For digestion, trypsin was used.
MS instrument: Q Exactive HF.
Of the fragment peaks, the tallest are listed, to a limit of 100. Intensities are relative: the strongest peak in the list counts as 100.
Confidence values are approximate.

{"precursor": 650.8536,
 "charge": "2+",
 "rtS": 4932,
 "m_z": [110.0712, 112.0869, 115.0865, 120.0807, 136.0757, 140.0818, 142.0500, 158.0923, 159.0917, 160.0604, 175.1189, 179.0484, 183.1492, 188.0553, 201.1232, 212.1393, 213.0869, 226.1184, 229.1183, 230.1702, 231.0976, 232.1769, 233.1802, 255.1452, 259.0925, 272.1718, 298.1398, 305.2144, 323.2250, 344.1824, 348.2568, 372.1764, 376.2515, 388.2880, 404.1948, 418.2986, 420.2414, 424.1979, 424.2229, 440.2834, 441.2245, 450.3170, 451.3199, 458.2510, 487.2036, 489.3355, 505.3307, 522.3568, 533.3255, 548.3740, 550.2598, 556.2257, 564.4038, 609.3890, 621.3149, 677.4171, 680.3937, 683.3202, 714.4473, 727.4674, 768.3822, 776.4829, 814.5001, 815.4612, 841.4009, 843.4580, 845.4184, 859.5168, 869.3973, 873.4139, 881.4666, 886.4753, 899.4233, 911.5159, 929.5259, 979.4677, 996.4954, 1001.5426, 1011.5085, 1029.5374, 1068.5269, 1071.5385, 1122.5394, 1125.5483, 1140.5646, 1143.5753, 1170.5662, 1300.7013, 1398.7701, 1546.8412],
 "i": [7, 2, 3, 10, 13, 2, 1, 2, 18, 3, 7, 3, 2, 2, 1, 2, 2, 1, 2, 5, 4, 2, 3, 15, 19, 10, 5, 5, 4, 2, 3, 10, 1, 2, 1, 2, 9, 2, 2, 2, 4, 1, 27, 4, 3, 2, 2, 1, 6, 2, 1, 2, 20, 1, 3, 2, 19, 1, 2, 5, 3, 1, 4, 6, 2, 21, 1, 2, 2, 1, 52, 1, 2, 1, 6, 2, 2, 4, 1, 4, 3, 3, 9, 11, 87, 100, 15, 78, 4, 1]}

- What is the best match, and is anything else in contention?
  (+304.21)-DLFYWPR (99%)

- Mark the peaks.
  {"precursor": 1300.7013, "y6": 881.4666, "b4": 843.4580, "b3": 680.3937, "Imm-W": 159.0917, "y2-17": 255.1452, "Imm-Y": 136.0757, "y2": 272.1718, "Imm-F": 120.0807, "b1": 420.2414, "y1": 175.1189, "b2": 533.3255, "a4": 815.4612, "tag ion": 305.2144, "y3-17": 441.2245, "a5": 1001.5426, "y3": 458.2510, "b5": 1029.5374, "y5": 768.3822, "y4": 621.3149, "y1-17": 158.0923, "Imm-R-17": 112.0869, "internal-LFY": 424.2229, "a2": 505.3307}

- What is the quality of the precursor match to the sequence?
  Since the calculated m/z is 650.8541, the error works out to -0.8 ppm.

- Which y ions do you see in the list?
  y1, y2, y3, y4, y5 and y6.

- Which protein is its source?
  Prosaposin receptor GPR37 (Gpr37, Q9QYC6), residues 175 to 181.

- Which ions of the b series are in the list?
  b1, b2, b3, b4 and b5.